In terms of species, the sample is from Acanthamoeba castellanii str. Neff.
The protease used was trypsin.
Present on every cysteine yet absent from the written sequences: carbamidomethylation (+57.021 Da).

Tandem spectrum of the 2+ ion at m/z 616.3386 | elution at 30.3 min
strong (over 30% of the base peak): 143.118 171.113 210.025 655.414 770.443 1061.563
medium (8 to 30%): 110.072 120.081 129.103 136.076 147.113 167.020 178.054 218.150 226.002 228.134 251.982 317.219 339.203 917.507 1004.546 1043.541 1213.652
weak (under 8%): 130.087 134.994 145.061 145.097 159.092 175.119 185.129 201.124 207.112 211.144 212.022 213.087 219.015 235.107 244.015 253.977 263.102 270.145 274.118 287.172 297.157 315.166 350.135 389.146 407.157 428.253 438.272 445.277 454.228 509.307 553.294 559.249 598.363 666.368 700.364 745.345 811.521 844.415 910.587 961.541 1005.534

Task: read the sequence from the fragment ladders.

The precursor at m/z 616.3386, charge 2+, has a neutral mass of 1230.663 Da.

The y series is read from the C-terminus and starts from water plus a proton (19.018):
y1 147.113: +128.095 = K
y2 218.150: +71.037 = A
y3 317.219: +99.069 = V
y4 445.277: +128.058 = Q
y6 655.414: +210.137 = a gap that fits L/I + P (order open)
y7 770.443: +115.029 = D
y8 917.507: +147.064 = F
y9 1004.546: +87.039 = S
y10 1061.563: +57.017 = G
Between the last y ion and the whole peptide (MH+): 170.11 = a gap that fits A + V, or G + L/I (order open)

b-ion ladder, read starting at the N-terminus, from a single proton (1.007):
b2 171.113: +170.106 = a gap that fits A + V, or G + L/I (order open)
b3 228.134: +57.021 = G
b4 315.166: +87.032 = S

Sequence with mass gaps: <gap 170.106>GSFD<gap 210.137>QVAK.

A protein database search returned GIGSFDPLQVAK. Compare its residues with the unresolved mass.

170.106 = GI (calculated 170.106)
210.137 = PL (calculated 210.137)
The whole peptide comes to 1230.661 Da, against 1230.663 measured.

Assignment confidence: 0.99
Annotated peaks: 120.08 is immonium F, 129.10 is y1-H2O, 130.09 is y1-NH3, 143.12 is a2, 145.06 is int. GS, 147.11 is y1, 171.11 is b2, 201.12 is y2-NH3, 207.11 is int. SF-CO, 211.14 is int. PL, 213.09 is int. DP, 218.15 is y2, 228.13 is b3, 235.11 is int. SF, 263.10 is int. FD, 287.17 is a4, 297.16 is b4-H2O, 315.17 is b4, 317.22 is y3, 339.20 is int. PLQ, 350.14 is int. SFD, 407.16 is int. GSFD, 428.25 is y4-NH3, 438.27 is int. PLQV, 445.28 is y4, 454.23 is int. DPLQ, 509.31 is int. PLQVA, 559.25 is b6-H2O, 655.41 is y6, 770.44 is y7, 917.51 is y8, 1004.55 is y9, 1061.56 is y10